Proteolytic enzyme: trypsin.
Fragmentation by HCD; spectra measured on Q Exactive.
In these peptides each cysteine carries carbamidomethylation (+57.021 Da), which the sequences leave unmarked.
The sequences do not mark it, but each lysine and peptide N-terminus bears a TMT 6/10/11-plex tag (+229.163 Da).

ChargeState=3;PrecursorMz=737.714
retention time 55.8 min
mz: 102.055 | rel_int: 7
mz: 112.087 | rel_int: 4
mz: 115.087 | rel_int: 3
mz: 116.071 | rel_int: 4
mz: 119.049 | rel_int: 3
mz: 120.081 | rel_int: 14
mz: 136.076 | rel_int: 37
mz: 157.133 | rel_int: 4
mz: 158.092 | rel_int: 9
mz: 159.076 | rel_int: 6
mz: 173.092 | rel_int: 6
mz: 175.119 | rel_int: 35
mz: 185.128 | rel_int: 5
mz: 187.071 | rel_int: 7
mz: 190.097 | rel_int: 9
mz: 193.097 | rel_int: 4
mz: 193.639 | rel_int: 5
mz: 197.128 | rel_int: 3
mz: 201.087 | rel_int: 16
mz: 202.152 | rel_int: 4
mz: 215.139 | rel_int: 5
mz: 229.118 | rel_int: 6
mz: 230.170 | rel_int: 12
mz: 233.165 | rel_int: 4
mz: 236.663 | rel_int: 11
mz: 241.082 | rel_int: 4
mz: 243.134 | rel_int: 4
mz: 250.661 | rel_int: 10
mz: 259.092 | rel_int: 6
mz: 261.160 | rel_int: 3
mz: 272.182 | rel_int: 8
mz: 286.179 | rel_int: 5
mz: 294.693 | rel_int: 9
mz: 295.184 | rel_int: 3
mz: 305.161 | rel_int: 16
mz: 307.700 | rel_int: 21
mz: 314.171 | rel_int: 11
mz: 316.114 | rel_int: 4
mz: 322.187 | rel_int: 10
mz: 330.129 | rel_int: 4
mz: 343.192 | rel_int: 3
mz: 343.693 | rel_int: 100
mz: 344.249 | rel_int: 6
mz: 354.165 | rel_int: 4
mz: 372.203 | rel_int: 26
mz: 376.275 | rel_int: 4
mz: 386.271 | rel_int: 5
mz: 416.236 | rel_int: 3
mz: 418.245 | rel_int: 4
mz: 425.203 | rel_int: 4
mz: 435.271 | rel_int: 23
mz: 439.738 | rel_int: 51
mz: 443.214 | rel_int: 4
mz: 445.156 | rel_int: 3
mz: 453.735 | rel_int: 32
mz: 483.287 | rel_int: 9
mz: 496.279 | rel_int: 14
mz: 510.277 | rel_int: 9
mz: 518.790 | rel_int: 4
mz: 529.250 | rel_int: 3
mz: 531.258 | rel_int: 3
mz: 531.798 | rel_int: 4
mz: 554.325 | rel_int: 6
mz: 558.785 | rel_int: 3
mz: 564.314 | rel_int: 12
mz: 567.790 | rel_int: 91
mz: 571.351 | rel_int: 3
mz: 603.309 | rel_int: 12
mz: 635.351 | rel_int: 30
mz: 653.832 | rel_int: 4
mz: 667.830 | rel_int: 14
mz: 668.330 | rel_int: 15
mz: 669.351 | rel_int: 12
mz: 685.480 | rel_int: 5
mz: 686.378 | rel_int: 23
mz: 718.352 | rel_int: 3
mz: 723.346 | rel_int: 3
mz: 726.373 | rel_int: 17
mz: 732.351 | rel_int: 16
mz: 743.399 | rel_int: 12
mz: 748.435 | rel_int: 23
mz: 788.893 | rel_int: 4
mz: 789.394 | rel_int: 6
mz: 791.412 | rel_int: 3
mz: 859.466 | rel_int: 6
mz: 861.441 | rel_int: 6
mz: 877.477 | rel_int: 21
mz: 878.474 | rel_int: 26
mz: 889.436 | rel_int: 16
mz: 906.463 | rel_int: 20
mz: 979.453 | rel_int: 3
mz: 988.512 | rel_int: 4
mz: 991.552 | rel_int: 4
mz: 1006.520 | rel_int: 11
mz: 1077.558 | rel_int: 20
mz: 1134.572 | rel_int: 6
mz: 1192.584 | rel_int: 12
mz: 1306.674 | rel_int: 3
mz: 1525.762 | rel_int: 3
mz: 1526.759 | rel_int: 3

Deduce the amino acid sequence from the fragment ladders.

From precursor m/z 737.714 and charge 3+, the neutral mass comes to 2210.120 Da.

Here is the y series, read from the C-terminus and starting from water plus a proton (19.018):
y1 175.119: +156.101 = R
y2 322.187: +147.068 = F
y3 435.271: +113.084 = L/I
y4 564.314: +129.043 = E
y5 635.351: +71.037 = A
y6 748.435: +113.084 = L/I
y7 877.477: +129.042 = E
y8 1006.520: +129.043 = E
y9 1077.558: +71.038 = A
y10 1192.584: +115.026 = D
y ion 1525.762: +333.178 = a stretch of undetermined residues
Last y -> MH+ (whole peptide): 685.37 = a stretch of undetermined residues

Stepping through the b ions from the N-terminus, beginning from a proton (1.007):
b1 386.271: +385.264 = R with the terminal +229.16
b3 571.351: +185.080 = a gap that may be A + N, or G + Q (this step gives no order)
b4 686.378: +115.027 = D
b5 743.399: +57.021 = G
b6 906.463: +163.064 = Y
b8 1134.572: +228.109 = a gap that may be D + L/I, or E + V, or M + P (this step gives no order)

The complement of y 1192.584 lies 113.09 from b 906.463: L/I

That gives R[185.080]DGYLDAEELAELFR; these steps do not settle the rest. Leu and Ile weigh the same, so both are written L.

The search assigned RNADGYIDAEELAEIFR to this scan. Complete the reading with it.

185.080 = NA (calculated 185.080)
Calculated mass 2210.117 Da; observed 2210.120 Da.

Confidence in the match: 99%
Peaks accounted for: 343.693 b4++, 567.790 b8++, 136.076 Y immonium, 175.119 y1, 453.735 b6++, 635.351 y5, 372.203 b5++, 878.474 a6, 748.435 y6, 435.271 y3, 686.378 b4, 877.477 y7, 906.463 b6, 1077.558 y9, 726.373 b5-NH3, 889.436 b6-NH3, 732.351 b11++, 201.087 int. AE, 305.161 y2-NH3, 668.330 b10++ iso1, 120.081 F immonium, 667.830 b10++, 603.309 b9++, 743.399 b5, 1192.584 y10, 669.351 b4-NH3, 564.314 y4, 230.170 cleaved tag, 1006.520 y8, 314.171 int. ELA, 250.661 b2++, 322.187 y2, 510.277 b7++, 158.092 y1-NH3, 483.287 b2-NH3, 102.055 E immonium, 187.071 int. AD, 159.076 int. AD-CO, 259.092 int. EE, 229.118 int. ID, 1134.572 b8, 173.092 int. AE-CO, 554.325 b3-NH3, 789.394 b12++ iso1, 859.466 y7-H2O, 215.139 int. EL-CO, 193.639 b1++, 185.128 int. LA, 286.179 b3++, 386.271 b1, 112.087 R-NH3 immonium, 788.893 b12++, 443.214 int. AEEL, 241.082 int. EE-H2O, 418.245 y3-NH3, 988.512 y8-H2O, 233.165 int. IF-CO, 330.129 int. AEE, 157.133 int. LA-CO, 316.114 int. DAE, 243.134 int. EL, 1526.759 y13 iso1, 571.351 b3, 558.785 b8-H2O++, 445.156 int. DAEE, 261.160 int. IF, 723.346 b11-H2O++, 1525.762 y13